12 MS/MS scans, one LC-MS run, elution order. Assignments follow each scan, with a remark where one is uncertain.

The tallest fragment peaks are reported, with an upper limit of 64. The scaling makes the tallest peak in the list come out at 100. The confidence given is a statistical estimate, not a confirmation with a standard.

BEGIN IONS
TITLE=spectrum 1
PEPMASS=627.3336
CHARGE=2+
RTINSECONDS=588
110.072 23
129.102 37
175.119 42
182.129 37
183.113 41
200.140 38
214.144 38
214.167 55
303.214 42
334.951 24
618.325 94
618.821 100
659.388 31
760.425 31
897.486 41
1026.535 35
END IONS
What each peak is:
110.072: immonium H
175.119: y1
200.140: a2
303.214: y2
618.325: precursor-H2O^2+
618.821: precursor-NH3^2+
659.388: y5
760.425: y6
897.486: y7
1026.535: y8
Peptide matches:
#1 QVEHTLNEKR (confidence 98%)
Calculated mass: 1252.6524 Da
Mass error: +0.2 ppm
Species: Dreissena polymorpha

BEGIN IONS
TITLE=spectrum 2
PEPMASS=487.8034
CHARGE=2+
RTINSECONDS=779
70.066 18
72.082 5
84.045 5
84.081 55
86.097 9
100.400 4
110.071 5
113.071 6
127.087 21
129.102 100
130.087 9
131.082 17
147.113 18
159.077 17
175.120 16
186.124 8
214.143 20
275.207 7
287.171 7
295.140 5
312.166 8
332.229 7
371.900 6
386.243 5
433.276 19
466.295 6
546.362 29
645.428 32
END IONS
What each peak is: no assignments
Peptide matches: no peptide assigned

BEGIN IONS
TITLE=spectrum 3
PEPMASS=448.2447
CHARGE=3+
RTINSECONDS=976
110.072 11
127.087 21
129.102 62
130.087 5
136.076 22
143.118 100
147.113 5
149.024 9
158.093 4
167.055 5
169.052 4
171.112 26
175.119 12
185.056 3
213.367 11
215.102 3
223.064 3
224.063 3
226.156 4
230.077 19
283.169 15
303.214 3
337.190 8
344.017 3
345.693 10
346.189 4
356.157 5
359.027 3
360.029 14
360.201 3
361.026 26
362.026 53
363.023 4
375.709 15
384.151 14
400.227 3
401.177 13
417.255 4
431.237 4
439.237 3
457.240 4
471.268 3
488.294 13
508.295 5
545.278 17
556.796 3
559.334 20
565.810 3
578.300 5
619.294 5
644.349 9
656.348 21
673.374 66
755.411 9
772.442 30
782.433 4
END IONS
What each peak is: no assignments
Peptide matches: unassigned

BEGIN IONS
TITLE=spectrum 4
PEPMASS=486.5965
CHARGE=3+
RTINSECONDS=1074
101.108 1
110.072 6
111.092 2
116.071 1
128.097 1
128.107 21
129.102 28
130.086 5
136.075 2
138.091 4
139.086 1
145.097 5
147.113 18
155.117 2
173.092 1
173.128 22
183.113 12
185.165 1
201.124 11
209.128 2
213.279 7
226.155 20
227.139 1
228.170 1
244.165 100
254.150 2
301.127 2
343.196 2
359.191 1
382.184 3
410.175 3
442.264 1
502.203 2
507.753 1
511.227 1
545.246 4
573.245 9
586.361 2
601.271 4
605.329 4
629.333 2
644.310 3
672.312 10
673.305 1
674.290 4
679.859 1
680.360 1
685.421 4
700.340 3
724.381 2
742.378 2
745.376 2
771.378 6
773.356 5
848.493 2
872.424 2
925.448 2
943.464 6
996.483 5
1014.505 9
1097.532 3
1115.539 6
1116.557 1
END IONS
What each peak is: no assignments
Peptide matches: no peptide assigned

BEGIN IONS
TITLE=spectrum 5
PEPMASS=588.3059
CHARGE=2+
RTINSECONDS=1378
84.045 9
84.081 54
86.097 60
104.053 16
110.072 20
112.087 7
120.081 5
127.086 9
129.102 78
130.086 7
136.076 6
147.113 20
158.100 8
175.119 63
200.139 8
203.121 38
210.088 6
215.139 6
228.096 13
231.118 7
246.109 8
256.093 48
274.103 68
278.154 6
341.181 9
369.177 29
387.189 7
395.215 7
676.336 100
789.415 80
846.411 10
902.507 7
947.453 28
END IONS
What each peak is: no assignments
Peptide matches: unknown

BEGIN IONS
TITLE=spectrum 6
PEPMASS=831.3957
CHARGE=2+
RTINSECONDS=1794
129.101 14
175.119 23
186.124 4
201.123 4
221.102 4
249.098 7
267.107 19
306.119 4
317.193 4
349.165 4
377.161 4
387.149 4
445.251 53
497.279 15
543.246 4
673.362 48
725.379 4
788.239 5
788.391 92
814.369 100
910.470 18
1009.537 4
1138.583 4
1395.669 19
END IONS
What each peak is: no assignments
Peptide matches: not identified

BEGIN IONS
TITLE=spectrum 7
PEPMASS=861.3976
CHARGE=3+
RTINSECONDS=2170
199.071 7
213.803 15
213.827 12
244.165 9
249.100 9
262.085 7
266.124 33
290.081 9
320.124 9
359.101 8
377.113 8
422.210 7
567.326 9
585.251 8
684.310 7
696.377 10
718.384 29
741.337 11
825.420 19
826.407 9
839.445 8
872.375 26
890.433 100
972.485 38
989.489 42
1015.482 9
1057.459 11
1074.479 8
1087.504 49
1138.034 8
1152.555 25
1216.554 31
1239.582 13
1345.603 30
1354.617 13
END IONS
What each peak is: no assignments
Peptide matches: no confident match

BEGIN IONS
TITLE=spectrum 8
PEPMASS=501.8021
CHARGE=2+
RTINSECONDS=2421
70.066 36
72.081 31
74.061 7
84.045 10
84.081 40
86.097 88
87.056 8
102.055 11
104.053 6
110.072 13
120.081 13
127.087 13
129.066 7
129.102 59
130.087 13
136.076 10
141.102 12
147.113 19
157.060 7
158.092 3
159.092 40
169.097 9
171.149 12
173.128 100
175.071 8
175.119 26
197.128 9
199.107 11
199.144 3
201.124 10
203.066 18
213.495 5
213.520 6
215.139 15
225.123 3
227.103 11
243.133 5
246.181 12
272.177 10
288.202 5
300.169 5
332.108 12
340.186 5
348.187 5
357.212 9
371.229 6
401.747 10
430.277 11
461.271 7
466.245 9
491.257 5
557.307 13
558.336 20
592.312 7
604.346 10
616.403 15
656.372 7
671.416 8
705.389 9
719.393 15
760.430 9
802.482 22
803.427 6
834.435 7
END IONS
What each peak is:
72.081: immonium V
84.045: immonium E-H2O
84.081: immonium K-NH3
86.097: immonium L/I
102.055: immonium E
129.102: y1-H2O
130.087: y1-NH3
147.113: y1
159.092: immonium W
173.128: a2
201.124: b2
246.181: y2
357.212: y3-H2O
371.229: LKE internal
401.747: y6^2+
557.307: WLKE internal
616.403: y5
802.482: y6
Peptide matches:
#1 SIWLKEVK (confidence 50%)
#2 another sequence or form (confidence 50%)
Likely co-fragmented peptide: APEIMLNSK (2+), giving b2 169.097, y3 348.187, y4 461.271, y5 592.312, y7 834.435

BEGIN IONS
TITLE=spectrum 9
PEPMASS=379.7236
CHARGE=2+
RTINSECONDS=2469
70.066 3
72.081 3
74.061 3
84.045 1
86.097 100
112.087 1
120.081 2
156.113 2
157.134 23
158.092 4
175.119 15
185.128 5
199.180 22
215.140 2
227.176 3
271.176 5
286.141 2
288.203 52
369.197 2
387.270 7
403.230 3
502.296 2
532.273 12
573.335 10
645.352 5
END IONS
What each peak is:
84.045: immonium E-H2O
86.097: immonium L/I
199.180: a2
227.176: b2
271.176: y3-H2O
403.230: y4
532.273: y5
645.352: y6
Peptide matches:
#1 ILENAAK (confidence 20%)
#2 LLENAAK (confidence 20%)
#3 another sequence or form (confidence 60%)

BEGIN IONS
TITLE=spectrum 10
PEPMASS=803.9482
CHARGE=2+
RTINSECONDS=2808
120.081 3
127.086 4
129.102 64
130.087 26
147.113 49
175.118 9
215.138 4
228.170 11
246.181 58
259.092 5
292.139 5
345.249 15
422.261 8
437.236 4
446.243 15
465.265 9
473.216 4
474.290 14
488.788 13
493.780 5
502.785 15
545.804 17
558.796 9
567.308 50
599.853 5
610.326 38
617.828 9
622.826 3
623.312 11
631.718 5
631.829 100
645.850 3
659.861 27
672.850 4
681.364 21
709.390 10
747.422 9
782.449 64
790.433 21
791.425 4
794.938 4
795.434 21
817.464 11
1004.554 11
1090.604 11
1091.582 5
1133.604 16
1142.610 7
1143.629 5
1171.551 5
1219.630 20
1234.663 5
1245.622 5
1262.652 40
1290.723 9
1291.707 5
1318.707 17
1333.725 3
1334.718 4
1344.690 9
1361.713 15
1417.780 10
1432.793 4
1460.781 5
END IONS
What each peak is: no assignments
Peptide matches: unknown

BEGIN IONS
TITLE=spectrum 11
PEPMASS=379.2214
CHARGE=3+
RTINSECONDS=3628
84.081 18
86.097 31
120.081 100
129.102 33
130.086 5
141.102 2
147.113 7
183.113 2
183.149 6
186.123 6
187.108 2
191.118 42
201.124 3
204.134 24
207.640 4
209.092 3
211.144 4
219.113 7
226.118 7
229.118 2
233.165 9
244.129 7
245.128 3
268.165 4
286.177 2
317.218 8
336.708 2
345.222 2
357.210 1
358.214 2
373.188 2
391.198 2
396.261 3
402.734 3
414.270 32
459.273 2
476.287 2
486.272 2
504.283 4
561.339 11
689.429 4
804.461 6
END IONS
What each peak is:
84.081: immonium K-NH3
86.097: immonium L/I
129.102: y1-H2O
130.086: y1-NH3
147.113: y1
186.123: y2-H2O
187.108: y2-NH3
204.134: y2
207.640: y4^2+
226.118: b2-H2O
244.129: b2
268.165: PIG internal
317.218: y3
396.261: y4-H2O
414.270: y4
486.272: b9-H2O^2+
504.283: y9^2+
Peptide matches:
#1 KDEHIVPIGK (confidence 98%)
Calculated mass: 1134.6397 Da
Mass error: +2.3 ppm

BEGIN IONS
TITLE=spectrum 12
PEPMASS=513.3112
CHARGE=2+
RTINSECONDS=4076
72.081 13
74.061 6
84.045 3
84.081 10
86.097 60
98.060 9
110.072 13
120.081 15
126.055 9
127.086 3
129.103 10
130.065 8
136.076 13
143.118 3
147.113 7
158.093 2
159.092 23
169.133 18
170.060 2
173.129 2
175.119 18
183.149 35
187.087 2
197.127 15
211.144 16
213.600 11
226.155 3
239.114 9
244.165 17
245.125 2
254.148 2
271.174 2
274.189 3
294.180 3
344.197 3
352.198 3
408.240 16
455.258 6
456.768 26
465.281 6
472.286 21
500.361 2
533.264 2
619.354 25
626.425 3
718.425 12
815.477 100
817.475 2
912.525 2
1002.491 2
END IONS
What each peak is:
72.081: immonium V
86.097: immonium L/I
120.081: immonium F
158.093: y1-NH3
169.133: PV-CO internal
175.119: y1
183.149: a2
197.127: PV internal
211.144: b2
245.125: y2-NH3
294.180: PPV internal
344.197: PVF internal
408.240: y7^2+
455.258: y4-NH3
456.768: y8^2+
472.286: y4
619.354: y5
718.425: y6
815.477: y7
912.525: y8
Peptide matches:
#1 LPPVFPLSR (confidence 98%)
Calculated mass: 1024.6070 Da
Mass error: +0.9 ppm
Species: Dreissena polymorpha

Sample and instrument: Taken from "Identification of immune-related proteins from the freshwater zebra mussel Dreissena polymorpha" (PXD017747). Source organism: Dreissena polymorpha. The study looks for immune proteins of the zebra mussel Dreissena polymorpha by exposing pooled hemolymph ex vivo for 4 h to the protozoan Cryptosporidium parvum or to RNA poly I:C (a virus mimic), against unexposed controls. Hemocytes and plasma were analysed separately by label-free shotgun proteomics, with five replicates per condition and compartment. The peptides come from proteins digested with trypsin. The experiment used Q Exactive HF as its mass spectrometer.